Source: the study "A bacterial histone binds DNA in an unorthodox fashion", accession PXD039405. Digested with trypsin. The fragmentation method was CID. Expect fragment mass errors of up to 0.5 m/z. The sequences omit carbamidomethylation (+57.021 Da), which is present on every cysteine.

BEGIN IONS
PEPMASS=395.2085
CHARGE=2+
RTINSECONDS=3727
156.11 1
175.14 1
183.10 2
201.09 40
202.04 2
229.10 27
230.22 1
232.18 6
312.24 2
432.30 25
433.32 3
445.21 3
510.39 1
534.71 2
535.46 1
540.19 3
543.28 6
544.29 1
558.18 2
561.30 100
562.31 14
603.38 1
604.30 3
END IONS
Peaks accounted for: 175.14 y1 +R, 232.18 y2 +G, 432.30 y4 +SL, 561.30 y5 +E, 229.10 b2 +DI, 445.21 b4 +ES, 558.18 b5 +L, 543.28 y5-H2O, 540.19 b5-H2O, 201.09 a2, 433.32 y4 isotope, 562.31 y5 isotope
Leading candidate: DIESLGR, 0.99
Mods: none
Cleavages seen: 5 of 6
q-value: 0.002
Protein: ATP-dependent RNA helicase (B9G79_02180, A0A1Z3N4Q4)
Species: Bdellovibrio bacteriovorus
Measured neutral mass: 788.402 Da